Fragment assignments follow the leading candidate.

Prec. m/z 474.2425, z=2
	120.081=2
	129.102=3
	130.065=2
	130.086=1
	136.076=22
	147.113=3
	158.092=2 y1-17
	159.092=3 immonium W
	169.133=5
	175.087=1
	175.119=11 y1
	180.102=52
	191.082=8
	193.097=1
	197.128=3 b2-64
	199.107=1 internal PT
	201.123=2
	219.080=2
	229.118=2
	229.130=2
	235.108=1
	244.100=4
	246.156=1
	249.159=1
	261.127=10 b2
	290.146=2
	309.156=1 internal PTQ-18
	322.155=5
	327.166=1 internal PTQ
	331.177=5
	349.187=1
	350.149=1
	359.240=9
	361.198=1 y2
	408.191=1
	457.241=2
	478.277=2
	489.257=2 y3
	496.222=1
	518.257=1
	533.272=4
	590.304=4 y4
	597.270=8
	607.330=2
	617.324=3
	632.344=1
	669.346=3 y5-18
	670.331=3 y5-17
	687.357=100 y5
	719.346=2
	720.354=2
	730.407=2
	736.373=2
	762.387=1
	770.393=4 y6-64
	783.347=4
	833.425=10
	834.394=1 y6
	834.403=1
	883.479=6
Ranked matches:
1. LM[Oxidation]PTQWR (confidence 0.99)
PTMs: oxidation on M2
Precursor error: +1.0 ppm
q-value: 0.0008
Observed mass: 946.470 Da
Residues the ladder does not order: none

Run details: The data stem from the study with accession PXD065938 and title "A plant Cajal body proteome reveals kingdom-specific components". The sample was sourced from Nicotiana benthamiana. Conditions of this sample: material: leaf nuclear fractions and isolated Cajal bodies; extract: fluorescence-activated sorted nuclei and particles, crosslink reversed; method: label-free, Orbitrap Exploris 480, top20 HCD; pooled peak list. Proteolytic enzyme: trypsin. Fragments with a clear isotope pattern were recalculated as singly charged ions.